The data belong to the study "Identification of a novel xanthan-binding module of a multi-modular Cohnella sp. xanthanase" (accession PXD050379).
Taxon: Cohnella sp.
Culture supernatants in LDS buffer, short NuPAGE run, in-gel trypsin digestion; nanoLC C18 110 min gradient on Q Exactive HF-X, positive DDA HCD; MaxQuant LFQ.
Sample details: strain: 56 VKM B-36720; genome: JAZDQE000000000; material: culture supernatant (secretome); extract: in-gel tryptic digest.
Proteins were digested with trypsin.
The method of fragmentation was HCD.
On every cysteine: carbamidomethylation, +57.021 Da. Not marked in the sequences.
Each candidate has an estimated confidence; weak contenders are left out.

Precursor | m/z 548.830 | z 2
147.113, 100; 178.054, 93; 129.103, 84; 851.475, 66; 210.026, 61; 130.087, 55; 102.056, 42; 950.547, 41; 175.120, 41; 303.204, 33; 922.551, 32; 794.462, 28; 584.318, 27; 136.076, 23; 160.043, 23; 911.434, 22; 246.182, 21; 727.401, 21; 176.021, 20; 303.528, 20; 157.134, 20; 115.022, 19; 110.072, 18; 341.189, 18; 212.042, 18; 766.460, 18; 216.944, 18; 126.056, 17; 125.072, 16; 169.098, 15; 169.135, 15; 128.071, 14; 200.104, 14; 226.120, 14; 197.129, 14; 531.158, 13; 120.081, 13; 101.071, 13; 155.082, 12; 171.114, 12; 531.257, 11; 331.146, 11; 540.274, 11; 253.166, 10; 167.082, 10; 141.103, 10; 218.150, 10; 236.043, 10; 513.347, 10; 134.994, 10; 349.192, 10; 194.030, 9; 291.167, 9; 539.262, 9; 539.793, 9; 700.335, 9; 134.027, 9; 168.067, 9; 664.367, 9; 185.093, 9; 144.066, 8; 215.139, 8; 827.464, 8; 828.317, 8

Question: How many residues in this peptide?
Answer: Residues: 10.

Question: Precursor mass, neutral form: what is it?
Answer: It is 1095.645 Da, since (m/z − 1.00728) × 2 gives that value.

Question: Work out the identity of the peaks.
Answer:
- y1, 147.113
- y2, 246.182
- y3, 303.204
- y5, 513.347
- y8, 827.464
- b5, 584.318
- b6^2, 341.189
- b7, 794.462
- b8, 851.475
- b9, 950.547
- y1-H2O, 129.103
- y1-NH3, 130.087
- b2-NH3, 253.166
- a7, 766.460
- a9, 922.551
- immonium E, 102.056

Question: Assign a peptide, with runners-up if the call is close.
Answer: LRENAPIGVK, probability 0.99

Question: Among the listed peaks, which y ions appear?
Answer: y1, y2, y3, y5 and y8.